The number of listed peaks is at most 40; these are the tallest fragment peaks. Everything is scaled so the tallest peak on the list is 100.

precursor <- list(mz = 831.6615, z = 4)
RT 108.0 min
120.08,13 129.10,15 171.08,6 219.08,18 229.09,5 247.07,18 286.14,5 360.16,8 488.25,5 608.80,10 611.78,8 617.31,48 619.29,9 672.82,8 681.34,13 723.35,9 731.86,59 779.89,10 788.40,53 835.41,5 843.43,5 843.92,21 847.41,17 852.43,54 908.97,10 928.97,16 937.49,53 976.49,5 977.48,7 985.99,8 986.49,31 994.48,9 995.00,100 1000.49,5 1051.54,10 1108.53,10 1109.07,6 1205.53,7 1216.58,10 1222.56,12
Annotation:
- 617.31: y12(2+)
- 681.34: y13(2+) +Q
- 731.86: y14(2+) +T
- 788.40: y15(2+) +L
- 852.43: y16(2+) +Q
- 908.97: y17(2+) +L
- 937.49: y18(2+) +G
- 995.00: y19(2+) +N[+0.9840]
- 1051.54: y20(2+) +I
- 247.07: b2 +DM
- 360.16: b3 +L
- 488.25: b4 +K
- 619.29: b5 +M
- 847.41: b7 +LD
- 994.48: b8 +F
- 1108.53: b9 +N
- 1222.56: b10 +N
- 611.78: b10(2+)
- 1216.58: y12-NH3
- 608.80: y12-NH3(2+)
- 672.82: y13-NH3(2+)
- 723.35: y14-NH3(2+)
- 779.89: y15-NH3(2+)
- 843.43: y16-H2O(2+)
- 843.92: y16-NH3(2+)
- 928.97: y18-NH3(2+)
- 985.99: y19-H2O(2+)
- 986.49: y19-NH3(2+)
- 1205.53: b10-NH3
- 219.08: a2
- 229.09: int(NN)
- 286.14: int(IN[+0.9840]G)
- 120.08: immonium F
Top hit: DMLKMLDFNNIN[+0.9840]GLQLTQPATQGGYGGRRN
Match probability: 0.99
Not ruled out: none
Modifications: deamidation on N12
Error: -0.5 ppm
Share of listed intensity explained: 93%
Backbone bonds with an ion: 16 of 29
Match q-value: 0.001
Protein: Small ribosomal subunit protein eS17 (LOC113506555, A0A7E5WY31)
Organism: Trichoplusia ni
Observed mass: 3322.617 Da
Stretches of unproven order: D1-M2, L6-D7, P19-N30

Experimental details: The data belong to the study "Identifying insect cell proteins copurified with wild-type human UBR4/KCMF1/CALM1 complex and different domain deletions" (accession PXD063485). The sample was sourced from Trichoplusia ni. The sample: strain: High Five cells; material: purified recombinant human UBR4/KCMF1/CALM1 complex with copurified insect proteins; extract: HisTrap affinity and size-exclusion purification. Peptides were produced with Asp-N as the protease. Tandem mass spectra were obtained on Orbitrap Exploris 480 by means of HCD fragmentation.